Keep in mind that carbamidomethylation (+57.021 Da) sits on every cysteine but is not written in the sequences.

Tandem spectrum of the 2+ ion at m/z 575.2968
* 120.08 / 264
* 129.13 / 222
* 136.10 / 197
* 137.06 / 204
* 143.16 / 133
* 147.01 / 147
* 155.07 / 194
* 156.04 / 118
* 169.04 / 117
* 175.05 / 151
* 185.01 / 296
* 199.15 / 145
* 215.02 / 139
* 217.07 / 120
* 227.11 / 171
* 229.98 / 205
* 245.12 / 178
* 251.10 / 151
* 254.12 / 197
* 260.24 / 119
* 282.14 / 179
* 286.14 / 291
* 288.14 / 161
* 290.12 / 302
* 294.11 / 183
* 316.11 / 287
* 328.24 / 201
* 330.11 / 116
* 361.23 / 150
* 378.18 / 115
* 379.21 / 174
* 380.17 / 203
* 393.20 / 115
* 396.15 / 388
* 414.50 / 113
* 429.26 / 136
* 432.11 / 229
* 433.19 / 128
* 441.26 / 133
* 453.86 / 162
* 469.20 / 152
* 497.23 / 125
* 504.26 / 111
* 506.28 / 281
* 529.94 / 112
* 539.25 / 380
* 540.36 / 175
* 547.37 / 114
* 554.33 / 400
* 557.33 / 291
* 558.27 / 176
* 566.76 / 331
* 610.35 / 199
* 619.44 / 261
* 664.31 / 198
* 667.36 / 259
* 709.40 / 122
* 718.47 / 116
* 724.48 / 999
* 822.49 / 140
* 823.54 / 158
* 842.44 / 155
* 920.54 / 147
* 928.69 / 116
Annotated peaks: [(185.01, "y1"), (396.15, "y4"), (497.23, "y5"), (554.33, "y6"), (667.36, "y7"), (724.48, "y8"), (823.54, "y9"), (920.54, "y10"), (229.98, "b3"), (282.14, "y3-NH3"), (378.18, "y4-H2O"), (379.21, "y4-NH3"), (155.07, "b2-H2O")]
Possible identities:
  GDGPVGLGTPGGR(+10) (confidence 0.99)
Modifications: a heavy SILAC label on R13
Elemental formula: C41[13C]6H78N12[15N]4O17
Theoretical neutral mass: 1148.5814 Da
Mass error: -2.0 ppm
Matched intensity: 29%
Source protein: Sodium- and chloride-dependent creatine transporter 1 (SLC6A8, P48029)
Protein positions: 34-46
Measured neutral mass: 1148.579 Da
Stretches of unproven order: G1-G3, P10-G12

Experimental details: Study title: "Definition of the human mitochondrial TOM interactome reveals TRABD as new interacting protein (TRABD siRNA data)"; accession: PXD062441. Sample organism: Homo sapiens. Recorded for this sample: strain: HEK293 Flp-In T-REx; material: whole cell lysate; medium: SILAC DMEM high glucose with 10% dialyzed FBS; time: 72 h after siRNA transfection; silac mix: TRABD siRNA versus non-targeting siRNA. The proteins had been digested by trypsin. For these measurements the instrument was Orbitrap Ascend and fragmentation was done by HCD. Fragment m/z values are accurate only to about 0.5.